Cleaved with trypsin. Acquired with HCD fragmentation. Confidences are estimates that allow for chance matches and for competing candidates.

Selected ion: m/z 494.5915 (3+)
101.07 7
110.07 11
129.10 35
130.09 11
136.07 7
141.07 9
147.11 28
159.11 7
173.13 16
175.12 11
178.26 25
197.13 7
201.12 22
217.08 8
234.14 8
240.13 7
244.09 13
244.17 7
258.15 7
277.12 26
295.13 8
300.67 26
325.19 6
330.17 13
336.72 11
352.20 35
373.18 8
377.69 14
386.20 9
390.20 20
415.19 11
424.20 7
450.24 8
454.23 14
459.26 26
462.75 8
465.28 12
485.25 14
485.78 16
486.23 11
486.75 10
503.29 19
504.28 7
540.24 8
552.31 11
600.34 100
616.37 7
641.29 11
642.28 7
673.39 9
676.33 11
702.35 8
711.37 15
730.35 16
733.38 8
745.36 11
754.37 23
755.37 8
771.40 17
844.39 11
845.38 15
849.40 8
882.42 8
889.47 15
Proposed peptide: ITHISSDQPINEK
Assignment confidence: firm
Modified residues: none; Precursor error: +0.3 ppm; Bond coverage: 8 of 12; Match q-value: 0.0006; Measured neutral mass: 1480.753 Da; Residues whose order the peaks leave open: I1-H3, S6-D7, N11-E12
Interpreted peaks: 101.07 (immonium Q); 110.07 (immonium H); 129.10 (y1-H2O+); 130.09 (y1-NH3+); 147.11 (y1+); 173.13 (internal IS-CO); 197.13 (b2-H2O+); 201.12 (internal IS); 244.09 (internal DQ); 258.15 (y2-H2O+); 300.67 (y5++); 325.19 (internal PIN); 352.20 (b3+); 373.18 (y3-NH3+); 377.69 (b7++); 390.20 (y3+); 454.23 (internal DQPI); 465.28 (b4+); 503.29 (y4+); 552.31 (b5+); 600.34 (y5+); 676.33 (y12-NH3++); 711.37 (y6-NH3+); 754.37 (b7+); 882.42 (b8+)